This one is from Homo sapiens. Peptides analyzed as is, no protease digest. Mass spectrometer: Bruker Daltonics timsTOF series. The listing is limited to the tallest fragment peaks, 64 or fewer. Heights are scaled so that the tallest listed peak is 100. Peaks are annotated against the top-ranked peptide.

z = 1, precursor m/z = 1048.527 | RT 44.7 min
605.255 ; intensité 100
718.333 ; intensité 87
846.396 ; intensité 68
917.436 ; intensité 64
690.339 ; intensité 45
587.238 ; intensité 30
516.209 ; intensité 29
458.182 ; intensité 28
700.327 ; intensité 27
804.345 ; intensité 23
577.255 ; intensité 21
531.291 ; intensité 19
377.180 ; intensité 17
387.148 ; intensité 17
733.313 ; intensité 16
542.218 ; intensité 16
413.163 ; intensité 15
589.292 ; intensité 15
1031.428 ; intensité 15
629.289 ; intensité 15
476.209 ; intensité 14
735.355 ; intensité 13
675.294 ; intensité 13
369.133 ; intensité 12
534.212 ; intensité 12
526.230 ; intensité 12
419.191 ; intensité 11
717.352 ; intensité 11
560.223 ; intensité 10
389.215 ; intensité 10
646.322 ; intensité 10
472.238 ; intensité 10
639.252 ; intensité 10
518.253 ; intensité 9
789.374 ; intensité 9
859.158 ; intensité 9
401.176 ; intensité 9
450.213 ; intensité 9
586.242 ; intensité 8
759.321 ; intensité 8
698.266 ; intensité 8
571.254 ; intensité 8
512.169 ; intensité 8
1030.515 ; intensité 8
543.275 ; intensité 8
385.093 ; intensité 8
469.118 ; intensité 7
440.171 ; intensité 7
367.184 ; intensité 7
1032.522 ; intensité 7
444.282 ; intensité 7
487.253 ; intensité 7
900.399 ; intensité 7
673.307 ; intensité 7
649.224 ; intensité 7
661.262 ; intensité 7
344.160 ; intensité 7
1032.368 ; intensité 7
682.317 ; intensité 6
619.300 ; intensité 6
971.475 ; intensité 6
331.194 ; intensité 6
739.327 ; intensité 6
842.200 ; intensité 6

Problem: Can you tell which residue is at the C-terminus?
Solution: L/I, that is, leucine or isoleucine.

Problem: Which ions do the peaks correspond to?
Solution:
| m/z | ion |
|---|---|
| 331.194 | y3 |
| 387.148 | b4 |
| 389.215 | FIQ internal |
| 440.171 | b5-H2O |
| 444.282 | y4 |
| 458.182 | b5 |
| 577.255 | a6 |
| 587.238 | b6-H2O |
| 605.255 | b6 |
| 690.339 | a7 |
| 700.327 | b7-H2O |
| 718.333 | b7 |
| 846.396 | b8 |
| 900.399 | b9-NH3 |
| 917.436 | b9 |
| 1030.515 | p-H2O |

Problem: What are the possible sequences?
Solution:
1) AEGEAFIQAL, 99%

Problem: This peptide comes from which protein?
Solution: Periplakin (PPL, O60437), residues 568 to 577.